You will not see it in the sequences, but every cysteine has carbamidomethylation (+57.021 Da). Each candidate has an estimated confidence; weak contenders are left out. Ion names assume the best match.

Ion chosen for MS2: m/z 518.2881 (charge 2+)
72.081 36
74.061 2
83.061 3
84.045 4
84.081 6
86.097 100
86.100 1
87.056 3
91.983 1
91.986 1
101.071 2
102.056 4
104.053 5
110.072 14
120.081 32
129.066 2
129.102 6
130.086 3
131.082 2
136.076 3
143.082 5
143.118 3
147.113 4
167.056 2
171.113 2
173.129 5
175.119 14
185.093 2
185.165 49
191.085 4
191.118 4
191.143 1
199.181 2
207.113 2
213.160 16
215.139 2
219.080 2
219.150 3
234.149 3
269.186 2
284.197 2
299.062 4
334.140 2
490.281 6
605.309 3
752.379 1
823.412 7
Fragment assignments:
- y1, 175.119
- y4, 490.281
- y5, 605.309
- y6, 752.379
- y7, 823.412
- b2, 213.160
- b3, 284.197
- a2, 185.165
- VA-CO internal, 143.118
- VA internal, 171.113
- AFD internal, 334.140
- immonium V, 72.081
- immonium L/I, 86.097
- immonium M, 104.053
- immonium F, 120.081
Best match: LVAFDLAMR (0.99)
PTMs: none
Molecular formula: C47H78N12O12S
Precursor mass error: +3.2 ppm
Intensity explained: 73%
Cleavages seen: 5 of 8
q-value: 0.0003
Protein's organism: Vibrio anguillarum
Neutral mass: 1034.562 Da
Order not fixed by the main ion series: L1-V2, L6-M8

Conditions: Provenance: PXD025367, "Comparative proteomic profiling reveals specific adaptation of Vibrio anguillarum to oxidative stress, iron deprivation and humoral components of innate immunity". The sample derives from Vibrio anguillarum. Enzyme used for proteolysis: trypsin. Fragment spectra were generated by HCD and measured on Q Exactive.